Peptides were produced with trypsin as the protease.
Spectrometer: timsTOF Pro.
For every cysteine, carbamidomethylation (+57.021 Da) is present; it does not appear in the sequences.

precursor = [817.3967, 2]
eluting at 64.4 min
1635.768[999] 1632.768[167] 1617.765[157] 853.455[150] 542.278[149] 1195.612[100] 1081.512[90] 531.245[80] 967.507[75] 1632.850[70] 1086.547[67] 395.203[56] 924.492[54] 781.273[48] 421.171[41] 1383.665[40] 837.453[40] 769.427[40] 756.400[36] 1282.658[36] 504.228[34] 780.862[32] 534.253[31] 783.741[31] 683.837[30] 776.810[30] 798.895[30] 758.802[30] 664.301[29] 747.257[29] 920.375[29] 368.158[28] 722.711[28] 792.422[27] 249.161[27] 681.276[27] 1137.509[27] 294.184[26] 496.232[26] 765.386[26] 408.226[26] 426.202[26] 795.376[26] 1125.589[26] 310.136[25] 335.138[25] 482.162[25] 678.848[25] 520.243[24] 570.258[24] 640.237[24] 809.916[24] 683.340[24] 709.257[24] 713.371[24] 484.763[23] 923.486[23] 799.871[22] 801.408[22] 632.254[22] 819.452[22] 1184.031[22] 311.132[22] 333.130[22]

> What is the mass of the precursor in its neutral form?
1632.779 Da, i.e. (m/z − 1.00728) × 2.

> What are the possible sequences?
YSTSLDNPTLFYGR
How sure: 0.99
Next best: none

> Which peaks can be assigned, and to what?
395.20 is y3, 542.28 is y4, 756.40 is y6, 853.46 is y7, 967.51 is y8, 1195.61 is y10, 1282.66 is y11, 1383.67 is y12, 683.34 is y12-H2O^2+, 683.84 is y12-NH3^2+, 421.17 is b4-H2O, 534.25 is b5-H2O, 368.16 is internal FYG
Probable second peptide in the scan: SNGHDENLTLFNFK (2+, m/z 818.39): 294.18 is y2, 408.23 is y3, 640.24 is b6, 769.43 is y6, 1125.59 is y9